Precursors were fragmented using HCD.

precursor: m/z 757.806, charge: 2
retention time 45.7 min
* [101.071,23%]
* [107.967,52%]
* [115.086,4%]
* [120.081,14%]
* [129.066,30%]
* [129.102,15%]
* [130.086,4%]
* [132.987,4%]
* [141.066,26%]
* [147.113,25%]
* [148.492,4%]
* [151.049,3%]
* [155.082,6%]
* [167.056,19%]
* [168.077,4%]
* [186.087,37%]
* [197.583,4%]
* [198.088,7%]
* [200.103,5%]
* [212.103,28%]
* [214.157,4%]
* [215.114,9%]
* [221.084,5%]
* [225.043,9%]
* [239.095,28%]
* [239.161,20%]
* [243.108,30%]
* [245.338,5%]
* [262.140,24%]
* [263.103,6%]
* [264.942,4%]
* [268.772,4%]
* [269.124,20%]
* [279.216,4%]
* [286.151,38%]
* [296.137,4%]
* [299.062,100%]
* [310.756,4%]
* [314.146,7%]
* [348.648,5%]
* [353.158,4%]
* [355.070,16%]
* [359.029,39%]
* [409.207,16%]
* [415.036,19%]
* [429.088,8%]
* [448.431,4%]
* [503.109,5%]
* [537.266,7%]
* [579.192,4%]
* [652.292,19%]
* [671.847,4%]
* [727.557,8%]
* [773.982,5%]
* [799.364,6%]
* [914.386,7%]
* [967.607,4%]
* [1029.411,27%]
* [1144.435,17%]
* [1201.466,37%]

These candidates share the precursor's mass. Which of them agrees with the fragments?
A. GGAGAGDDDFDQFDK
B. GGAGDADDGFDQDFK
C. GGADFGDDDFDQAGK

A; GGAGAGDDDFDQFDK.

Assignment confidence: 99%
Labelled peaks: a5 at 286.15, b3 at 186.09, y10 at 1201.47, b4 at 243.11, y8 at 1029.41, y1 at 147.11, y2 at 262.14, immonium Q at 101.07, y5 at 652.29, y9 at 1144.44, y3 at 409.21, y1-H2O at 129.10, immonium F at 120.08, a4 at 215.11, y7 at 914.39, y4 at 537.27, b5 at 314.15, y6 at 799.36, internal AGA at 200.10, y1-NH3 at 130.09, b5-H2O at 296.14, b6-H2O at 353.16, b3-H2O at 168.08